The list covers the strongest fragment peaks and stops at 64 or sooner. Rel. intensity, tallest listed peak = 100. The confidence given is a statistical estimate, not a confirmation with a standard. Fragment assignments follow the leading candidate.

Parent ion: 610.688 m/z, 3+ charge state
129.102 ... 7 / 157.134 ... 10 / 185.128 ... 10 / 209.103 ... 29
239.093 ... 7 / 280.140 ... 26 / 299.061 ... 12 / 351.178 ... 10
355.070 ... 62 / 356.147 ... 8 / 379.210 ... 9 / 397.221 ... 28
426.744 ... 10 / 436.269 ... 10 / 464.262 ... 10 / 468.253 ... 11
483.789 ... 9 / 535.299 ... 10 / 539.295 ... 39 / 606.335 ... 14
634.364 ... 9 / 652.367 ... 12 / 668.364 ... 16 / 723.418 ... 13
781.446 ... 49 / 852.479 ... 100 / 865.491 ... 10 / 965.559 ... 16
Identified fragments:
| m/z | ion |
|---|---|
| 852.48 | b8 |
| 781.45 | b7 |
| 539.30 | y6 |
| 209.10 | internal AH |
| 397.22 | y4 |
| 280.14 | internal AAH |
| 668.36 | b6 |
| 965.56 | b9 |
| 723.42 | y8 |
| 652.37 | y7 |
| 468.25 | y5 |
| 185.13 | internal LA |
| 351.18 | internal AAHA |
| 157.13 | internal LA-CO |
| 426.74 | b8++ |
| 865.49 | y10 |
| 379.21 | y4-H2O |
| 356.15 | internal PEE |
ID: KPEELALAIAAAIAAHAGL
Est. probability: 99%
Alternative assignments: -
Modified residues: none
Chemical formula: C83H140N22O24
Calculated monoisotopic mass: 1829.0411 Da
Explained intensity: 73%
Order not shown by the fragments: K1-A6, H16-L19

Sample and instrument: The protease here was trypsin. Data were collected on Q Exactive.